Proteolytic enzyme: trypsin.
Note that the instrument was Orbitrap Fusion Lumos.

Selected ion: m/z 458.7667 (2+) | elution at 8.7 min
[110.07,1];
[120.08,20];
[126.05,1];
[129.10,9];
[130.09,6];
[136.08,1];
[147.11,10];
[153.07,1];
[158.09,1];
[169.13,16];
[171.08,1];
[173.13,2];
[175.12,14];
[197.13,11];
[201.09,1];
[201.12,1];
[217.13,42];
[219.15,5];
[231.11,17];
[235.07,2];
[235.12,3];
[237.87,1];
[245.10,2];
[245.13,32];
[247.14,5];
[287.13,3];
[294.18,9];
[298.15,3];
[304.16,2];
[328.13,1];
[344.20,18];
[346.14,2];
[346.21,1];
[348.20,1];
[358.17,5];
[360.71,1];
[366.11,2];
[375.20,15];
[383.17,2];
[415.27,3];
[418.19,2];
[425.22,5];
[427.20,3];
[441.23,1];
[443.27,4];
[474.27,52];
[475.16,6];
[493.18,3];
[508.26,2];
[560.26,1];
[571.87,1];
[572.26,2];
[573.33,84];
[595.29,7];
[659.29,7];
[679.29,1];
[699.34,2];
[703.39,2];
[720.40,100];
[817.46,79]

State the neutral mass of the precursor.
915.519 Da = 2 × (m/z − 1.00728).

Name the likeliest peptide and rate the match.
VPFVVAER [near certain]

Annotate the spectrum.
| m/z | ion |
|---|---|
| 120.08 | immonium F |
| 158.09 | y1-NH3+ |
| 169.13 | a2+ |
| 175.12 | y1+ |
| 197.13 | b2+ |
| 201.09 | internal-AE |
| 217.13 | internal-PF-CO |
| 219.15 | internal-FV-CO |
| 245.13 | internal-PF |
| 247.14 | internal-FV |
| 287.13 | y2-NH3+ |
| 304.16 | y2+ |
| 344.20 | b3+ |
| 346.21 | internal-FVV |
| 358.17 | y3-NH3+ |
| 360.71 | y6++ |
| 375.20 | y3+ |
| 415.27 | a4+ |
| 443.27 | b4+ |
| 474.27 | y4+ |
| 573.33 | y5+ |
| 720.40 | y6+ |
| 817.46 | y7+ |

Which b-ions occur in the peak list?
b2, b3 and b4.

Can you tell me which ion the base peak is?
Identity of m/z 720.40: y6+ - the last 6 residues (FVVAER), charge 1+.